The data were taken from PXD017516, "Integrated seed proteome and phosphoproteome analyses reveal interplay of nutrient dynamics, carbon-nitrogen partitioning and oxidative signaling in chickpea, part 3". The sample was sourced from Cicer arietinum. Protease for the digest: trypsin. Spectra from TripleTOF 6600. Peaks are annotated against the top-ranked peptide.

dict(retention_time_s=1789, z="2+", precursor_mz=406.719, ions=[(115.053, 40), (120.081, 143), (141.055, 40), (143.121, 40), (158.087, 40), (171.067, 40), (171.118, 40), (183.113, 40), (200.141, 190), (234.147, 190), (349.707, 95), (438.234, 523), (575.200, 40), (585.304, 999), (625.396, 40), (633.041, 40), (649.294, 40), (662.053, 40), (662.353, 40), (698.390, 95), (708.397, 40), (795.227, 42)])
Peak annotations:
234.147 → y2
438.234 → y4
585.304 → y5
698.390 → y6
200.141 → a3
120.081 → imm. F
Suggested sequence: GGLFGFSK
Probability correct: 0.99
Modifications: none
Molecular formula: C39H57N9O10
Monoisotopic mass: 811.4228 Da
Share of listed intensity explained: 76%
Observed mass: 811.423 Da
Order not shown by the fragments: G5-F6, S7-K8